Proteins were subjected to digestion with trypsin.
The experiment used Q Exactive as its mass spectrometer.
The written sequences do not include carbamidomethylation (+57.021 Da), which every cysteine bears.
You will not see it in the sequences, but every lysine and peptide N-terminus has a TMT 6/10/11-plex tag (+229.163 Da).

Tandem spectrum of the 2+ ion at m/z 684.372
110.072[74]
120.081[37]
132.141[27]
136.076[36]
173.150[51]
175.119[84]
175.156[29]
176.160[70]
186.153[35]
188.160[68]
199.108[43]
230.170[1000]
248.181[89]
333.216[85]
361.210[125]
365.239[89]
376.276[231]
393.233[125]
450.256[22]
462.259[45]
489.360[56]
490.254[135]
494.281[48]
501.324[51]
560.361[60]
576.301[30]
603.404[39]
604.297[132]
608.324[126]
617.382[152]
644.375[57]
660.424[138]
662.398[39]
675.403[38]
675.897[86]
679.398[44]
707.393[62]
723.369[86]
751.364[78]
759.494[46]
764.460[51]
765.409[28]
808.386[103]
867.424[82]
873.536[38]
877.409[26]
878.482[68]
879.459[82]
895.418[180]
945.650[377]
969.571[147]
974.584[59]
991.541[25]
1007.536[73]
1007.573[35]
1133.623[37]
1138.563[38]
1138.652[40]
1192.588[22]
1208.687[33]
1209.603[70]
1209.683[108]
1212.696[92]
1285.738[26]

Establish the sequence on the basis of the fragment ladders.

Given a precursor m/z of 684.372 and a charge of 2+, the neutral mass equals 1366.729 Da.

In the y series, reading runs from the C-terminus and begins at water plus a proton (19.018):
y1 376.276: +357.258 = K(+229.16)
y3 560.361: +184.085 = a gap, perhaps P + S
y4 617.382: +57.021 = G
y? 1007.536: +390.154 = a gap, left open
MH+ minus the last y ion: 360.20 = M with the terminal +229.16

b ladder from the N-terminus, baseline proton = 1.007:
b1 361.210: +360.203 = M with the terminal +229.16
b2 490.254: +129.044 = E
b3 604.297: +114.043 = N
b4 751.364: +147.067 = F
b5 808.386: +57.022 = G
b6 895.418: +87.032 = S
Step from the final b ion to the whole peptide (MH+ - H2O): 454.31 = a gap, perhaps K(+229.16) + P

Given the precursor mass, the b ion at 895.418 and the y ion at 376.276 break bonds that are 97.05 apart: P

The peptide assignment is MENFGSPK, for which the calculated mass is 1366.732 Da.

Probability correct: 99%
Annotation: {"120.081": "imm F", "230.170": "tag ion", "333.216": "a1", "361.210": "b1", "376.276": "y1", "462.259": "a2", "490.254": "b2", "560.361": "y3", "576.301": "a3", "604.297": "b3", "617.382": "y4", "723.369": "a4", "751.364": "b4", "808.386": "b5", "867.424": "a6", "877.409": "b6-H2O", "895.418": "b6", "1007.536": "y7"}